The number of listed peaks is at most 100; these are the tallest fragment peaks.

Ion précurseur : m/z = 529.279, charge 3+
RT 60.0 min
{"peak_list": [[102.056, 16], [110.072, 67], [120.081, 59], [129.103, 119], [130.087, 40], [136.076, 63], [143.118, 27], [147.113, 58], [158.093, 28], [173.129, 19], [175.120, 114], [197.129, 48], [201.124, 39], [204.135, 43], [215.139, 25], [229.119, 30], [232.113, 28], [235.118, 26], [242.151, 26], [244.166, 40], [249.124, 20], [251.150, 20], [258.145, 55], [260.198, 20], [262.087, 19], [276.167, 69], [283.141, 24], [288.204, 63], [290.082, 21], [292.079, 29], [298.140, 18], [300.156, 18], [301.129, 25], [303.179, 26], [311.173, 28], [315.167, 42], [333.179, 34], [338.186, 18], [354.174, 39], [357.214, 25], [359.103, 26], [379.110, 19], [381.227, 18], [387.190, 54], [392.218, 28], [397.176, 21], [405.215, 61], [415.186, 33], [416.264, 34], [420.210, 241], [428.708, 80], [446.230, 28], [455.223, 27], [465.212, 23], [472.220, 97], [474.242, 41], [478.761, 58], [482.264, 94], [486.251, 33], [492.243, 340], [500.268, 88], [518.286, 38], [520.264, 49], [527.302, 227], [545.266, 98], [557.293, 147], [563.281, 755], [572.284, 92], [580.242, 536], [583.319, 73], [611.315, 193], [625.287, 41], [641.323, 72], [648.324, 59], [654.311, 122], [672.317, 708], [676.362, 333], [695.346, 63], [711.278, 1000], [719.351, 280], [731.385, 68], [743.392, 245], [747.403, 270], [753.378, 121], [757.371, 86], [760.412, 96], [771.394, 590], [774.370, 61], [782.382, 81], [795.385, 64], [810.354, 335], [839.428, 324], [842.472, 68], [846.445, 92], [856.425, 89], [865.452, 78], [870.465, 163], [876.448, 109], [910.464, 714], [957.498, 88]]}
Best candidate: KPGQAEVEALASETR [99%]
Modifications: none | Chemical formula: C66H112N20O25 | Cleavages seen: 9 of 14 | Observed mass: 1584.815 Da | Order not shown by the fragments: K1-E6
Matched peaks: 563.281 y5 | 910.464 b9 | 672.317 y13-NH3++ | 492.243 y4 | 676.362 y6 | 839.428 b8 | 747.403 y7 | 611.315 b6 | 175.120 y1 | 876.448 y8 | 545.266 y5-H2O | 957.498 y9-H2O | 583.319 a6 | 276.167 y2 | 405.215 y3 | 158.093 y1-NH3 | 283.141 int PGQ | 300.156 int AEV | 102.056 imm E

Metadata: The study's record names Homo sapiens and Toxoplasma gondii RH. Recorded for this sample: strain: RH AP2XII-1 mAID / AP2XI-2 mAID; material: infected human foreskin fibroblast cells; genotype: AP2XII-1 and AP2XI-2 conditional double knockdown (auxin-inducible degron); treatment: indole-3-acetic acid (AP2 depletion); time: 48 h; medium: DMEM with 10% fetal bovine serum. The proteins underwent trypsin digestion. MS instrument: Q Exactive HF.